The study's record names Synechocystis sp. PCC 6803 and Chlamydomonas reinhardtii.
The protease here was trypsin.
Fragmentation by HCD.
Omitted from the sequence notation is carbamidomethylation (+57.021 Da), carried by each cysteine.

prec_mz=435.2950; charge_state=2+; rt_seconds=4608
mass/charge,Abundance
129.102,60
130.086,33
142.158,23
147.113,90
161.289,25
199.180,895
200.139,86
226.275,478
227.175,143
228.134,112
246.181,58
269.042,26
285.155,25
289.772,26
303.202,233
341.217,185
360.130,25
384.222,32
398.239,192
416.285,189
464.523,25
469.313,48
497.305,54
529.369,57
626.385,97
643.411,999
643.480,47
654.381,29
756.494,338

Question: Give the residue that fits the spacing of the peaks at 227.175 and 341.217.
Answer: A difference of 114.042 is observed; it matches asparagine (N), residue mass 114.043.

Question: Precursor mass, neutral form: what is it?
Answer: Subtract 1.00728 from the m/z and multiply the result by 2: 868.575 Da.

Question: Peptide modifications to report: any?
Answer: The answer is no.

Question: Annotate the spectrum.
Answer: 147.113 y1 +K | 246.181 y2 +V | 303.202 y3 +G | 416.285 y4 +L | 529.369 y5 +L | 643.411 y6 +N | 756.494 y7 +I | 227.175 b2 +LI | 341.217 b3 +N | 129.102 y1-18 | 130.086 y1-17 | 626.385 y6-17 | 199.180 a2 | 200.139 int. IN-28 | 228.134 int. IN | 398.239 int. NLLG

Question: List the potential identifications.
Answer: LINLLGVK
Assignment confidence: confident, 99%

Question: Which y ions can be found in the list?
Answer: y1, y2, y3, y4, y5, y6 and y7.